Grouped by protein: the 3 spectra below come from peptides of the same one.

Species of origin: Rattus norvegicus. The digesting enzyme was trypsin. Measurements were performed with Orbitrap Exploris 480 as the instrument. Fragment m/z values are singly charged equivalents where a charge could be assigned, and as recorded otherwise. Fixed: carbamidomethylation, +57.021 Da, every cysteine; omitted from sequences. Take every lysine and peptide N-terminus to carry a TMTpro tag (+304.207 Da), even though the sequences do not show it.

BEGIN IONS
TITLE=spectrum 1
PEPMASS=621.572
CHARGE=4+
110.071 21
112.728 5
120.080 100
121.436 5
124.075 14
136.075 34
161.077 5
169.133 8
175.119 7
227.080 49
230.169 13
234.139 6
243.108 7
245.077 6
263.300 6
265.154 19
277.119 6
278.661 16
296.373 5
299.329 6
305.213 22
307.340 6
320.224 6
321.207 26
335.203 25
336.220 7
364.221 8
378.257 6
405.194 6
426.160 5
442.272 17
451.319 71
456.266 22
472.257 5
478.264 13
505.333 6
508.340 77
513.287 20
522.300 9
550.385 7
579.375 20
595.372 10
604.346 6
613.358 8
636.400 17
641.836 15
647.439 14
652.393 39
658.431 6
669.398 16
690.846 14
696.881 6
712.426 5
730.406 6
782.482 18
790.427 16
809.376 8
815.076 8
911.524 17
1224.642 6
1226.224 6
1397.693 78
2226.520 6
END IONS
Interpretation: HNLLEGGQEDFESSGAGK (0.99)
Identified fragments: 110.071 -> imm H | 120.080 -> imm F | 243.108 -> internal GGQ | 245.077 -> internal ED | 277.119 -> internal FE | 278.661 -> b(2)^2 | 305.213 -> cleaved tag | 335.203 -> b(3)^2 | 442.272 -> b(1) | 451.319 -> y(1) | 456.266 -> b(5)^2 | 508.340 -> y(2) | 513.287 -> b(7)^2 | 579.375 -> y(3) | 636.400 -> y(4) | 641.836 -> b(9)^2 | 669.398 -> b(3) | 782.482 -> b(4) | 911.524 -> b(5) | 1397.693 -> b(10)

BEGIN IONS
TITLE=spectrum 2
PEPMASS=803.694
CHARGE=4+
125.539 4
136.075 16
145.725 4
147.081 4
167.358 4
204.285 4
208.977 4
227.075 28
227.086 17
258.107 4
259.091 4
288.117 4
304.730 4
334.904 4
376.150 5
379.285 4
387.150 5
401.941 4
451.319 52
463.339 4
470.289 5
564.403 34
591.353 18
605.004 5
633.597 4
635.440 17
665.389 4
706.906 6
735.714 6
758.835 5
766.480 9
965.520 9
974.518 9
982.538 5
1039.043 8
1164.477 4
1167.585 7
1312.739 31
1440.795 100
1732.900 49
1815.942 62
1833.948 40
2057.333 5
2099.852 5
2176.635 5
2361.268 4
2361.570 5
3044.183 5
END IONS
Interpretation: KSDLEMQYETLQEELMALK (0.99)
Identified fragments: 136.075 -> imm Y | 258.107 -> internal QE | 259.091 -> internal EE | 387.150 -> internal QEE | 451.319 -> y(1) | 470.289 -> b(3)^2 | 564.403 -> y(2) | 591.353 -> b(5)^2 | 635.440 -> y(3) | 766.480 -> y(4) | 1312.739 -> b(6) | 1440.795 -> b(7) | 1732.900 -> b(9) | 1815.942 -> b(10)-H2O | 1833.948 -> b(10)

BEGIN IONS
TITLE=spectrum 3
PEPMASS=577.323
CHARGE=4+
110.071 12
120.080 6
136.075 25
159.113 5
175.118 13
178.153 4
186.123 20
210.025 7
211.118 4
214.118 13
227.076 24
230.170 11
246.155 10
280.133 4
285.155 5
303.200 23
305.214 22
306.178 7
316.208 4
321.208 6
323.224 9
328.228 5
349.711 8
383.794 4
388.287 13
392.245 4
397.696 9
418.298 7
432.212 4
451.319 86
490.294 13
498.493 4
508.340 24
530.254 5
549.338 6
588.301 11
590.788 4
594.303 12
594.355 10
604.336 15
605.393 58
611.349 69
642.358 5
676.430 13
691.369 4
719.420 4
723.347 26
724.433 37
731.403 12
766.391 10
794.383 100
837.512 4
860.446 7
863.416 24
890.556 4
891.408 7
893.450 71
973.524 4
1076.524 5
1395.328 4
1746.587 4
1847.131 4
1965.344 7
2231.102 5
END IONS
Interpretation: GQNSGDVNVEINVAPGK (0.99)
Identified fragments: 285.155 -> internal NVA | 303.200 -> y(3)^2 | 305.214 -> cleaved tag | 451.319 -> y(1) | 490.294 -> b(2) | 508.340 -> y(2) | 604.336 -> b(3) | 605.393 -> y(3) | 676.430 -> y(4) | 691.369 -> b(4) | 863.416 -> b(6) | 1076.524 -> b(8)

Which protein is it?
Keratin, type I cytoskeletal 9 (KRT9, P35527, Homo sapiens).

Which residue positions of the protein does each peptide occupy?
KSDLEMQYETLQEELMALK (271-289), GQNSGDVNVEINVAPGK (301-317), HNLLEGGQEDFESSGAGK (455-472).

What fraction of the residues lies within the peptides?
54 of 623 residues covered (9%).